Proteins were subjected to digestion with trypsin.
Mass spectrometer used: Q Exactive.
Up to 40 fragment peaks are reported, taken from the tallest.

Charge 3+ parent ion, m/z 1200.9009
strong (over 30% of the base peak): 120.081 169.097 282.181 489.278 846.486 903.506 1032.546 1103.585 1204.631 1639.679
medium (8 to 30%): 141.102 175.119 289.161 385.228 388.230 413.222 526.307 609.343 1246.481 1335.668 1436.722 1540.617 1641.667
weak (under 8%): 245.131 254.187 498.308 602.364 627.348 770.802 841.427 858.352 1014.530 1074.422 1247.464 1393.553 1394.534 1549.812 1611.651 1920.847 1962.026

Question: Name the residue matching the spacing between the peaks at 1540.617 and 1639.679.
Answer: Spacing 99.062 -> valine (V), residue mass 99.068.

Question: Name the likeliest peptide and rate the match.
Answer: GSQWDHFSEGDFFVPALMLTMTAEGPFLTVNR [0.99]

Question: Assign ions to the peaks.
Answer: F immonium 120.08, PA-CO internal 141.10, PA internal 169.10, y1 175.12, LM internal 245.13, PAL internal 282.18, y2 289.16, y3 388.23, PALM internal 413.22, y4 489.28, PALML internal 526.31, y5 602.36, b13++ 770.80, y7 846.49, b7 858.35, y8 903.51, y9-H2O 1014.53, y9 1032.55, b9 1074.42, y10 1103.59, y11 1204.63, b11 1246.48, y12 1335.67, b12 1393.55, y13 1436.72, b13 1540.62, y14 1549.81, b14 1639.68, b17 1920.85, y18 1962.03

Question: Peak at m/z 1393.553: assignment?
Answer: m/z 1393.553 is due to b12, that is, the first 12 residues (GSQWDHFSEGDF), charge 1+.

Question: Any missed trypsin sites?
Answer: There are none.

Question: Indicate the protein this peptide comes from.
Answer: Isochorismate synthase MenF (menF, P23973), residues 131 to 162.